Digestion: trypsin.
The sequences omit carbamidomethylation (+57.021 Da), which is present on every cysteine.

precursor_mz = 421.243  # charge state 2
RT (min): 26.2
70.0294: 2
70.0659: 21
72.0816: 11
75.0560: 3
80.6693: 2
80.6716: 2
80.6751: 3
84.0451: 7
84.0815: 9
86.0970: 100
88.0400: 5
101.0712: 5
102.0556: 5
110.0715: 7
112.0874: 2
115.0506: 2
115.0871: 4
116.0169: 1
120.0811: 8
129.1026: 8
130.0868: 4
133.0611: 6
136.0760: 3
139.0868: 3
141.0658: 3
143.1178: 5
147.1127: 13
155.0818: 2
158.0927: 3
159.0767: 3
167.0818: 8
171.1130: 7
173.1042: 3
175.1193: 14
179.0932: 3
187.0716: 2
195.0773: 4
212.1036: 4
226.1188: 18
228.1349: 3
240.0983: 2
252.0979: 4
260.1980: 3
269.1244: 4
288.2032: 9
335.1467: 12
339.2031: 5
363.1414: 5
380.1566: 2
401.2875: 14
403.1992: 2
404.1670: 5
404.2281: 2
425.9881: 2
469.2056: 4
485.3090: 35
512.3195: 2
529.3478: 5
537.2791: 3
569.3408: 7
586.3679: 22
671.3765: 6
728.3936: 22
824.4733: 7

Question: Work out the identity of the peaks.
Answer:
| m/z | ion |
|---|---|
| 147.1127 | y1 |
| 260.1980 | y2 |
| 485.3090 | y4 |
| 671.3765 | y6 |
| 728.3936 | y7 |
| 171.1130 | b2 |
| 228.1349 | b3 |
| 129.1026 | y1-H2O |
| 130.0868 | y1-NH3 |
| 143.1178 | a2 |
| 115.0506 | int(GG) |
| 159.0767 | int(GE-CO) |
| 187.0716 | int(GE) |
| 226.1188 | int(PQ) |
| 339.2031 | int(PQI) |
| 70.0659 | immonium P |
| 84.0451 | immonium E-H2O |
| 84.0815 | immonium K-NH3 |
| 86.0970 | immonium L/I |
| 101.0712 | immonium Q |
| 102.0556 | immonium E |

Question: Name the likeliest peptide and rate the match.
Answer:
  LGGEPQIK - 0.99

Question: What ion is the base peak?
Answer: The annotation at m/z 86.0970 is immonium L/I, which stands for the immonium ion of leucine or isoleucine.

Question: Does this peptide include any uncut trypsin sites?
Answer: No, none.